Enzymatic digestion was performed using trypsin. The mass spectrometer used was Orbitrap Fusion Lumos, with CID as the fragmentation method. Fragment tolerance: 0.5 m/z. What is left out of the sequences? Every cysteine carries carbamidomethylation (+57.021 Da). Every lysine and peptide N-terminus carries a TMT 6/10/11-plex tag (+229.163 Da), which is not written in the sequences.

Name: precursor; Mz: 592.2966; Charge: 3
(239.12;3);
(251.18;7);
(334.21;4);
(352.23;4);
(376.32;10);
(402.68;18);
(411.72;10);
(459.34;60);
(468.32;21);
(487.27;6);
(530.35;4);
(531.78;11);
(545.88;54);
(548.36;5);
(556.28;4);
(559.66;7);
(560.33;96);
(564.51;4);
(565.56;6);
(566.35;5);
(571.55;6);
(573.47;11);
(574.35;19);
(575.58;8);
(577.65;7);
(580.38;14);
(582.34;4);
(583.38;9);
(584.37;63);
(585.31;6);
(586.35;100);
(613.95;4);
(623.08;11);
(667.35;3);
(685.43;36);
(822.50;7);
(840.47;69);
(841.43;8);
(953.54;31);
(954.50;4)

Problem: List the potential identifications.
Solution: TAYCDIHTPPGSAR [very high]

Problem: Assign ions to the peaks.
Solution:
586.35,p-H2O+++
840.47,b(5)
584.37,y(6)
545.88,b(7)++
685.43,y(7)
953.54,b(6)
468.32,y(9)++
402.68,y(8)-H2O++
411.72,y(8)++
841.43,b(5) M+1
822.50,y(8)
585.31,y(6) M+1
487.27,y(5)
334.21,y(7)-H2O++
954.50,b(6) M+1

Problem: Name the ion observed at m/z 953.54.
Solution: Peak at m/z 953.54, assigned b(6): the first 6 residues (TAYCDI), charge 1+.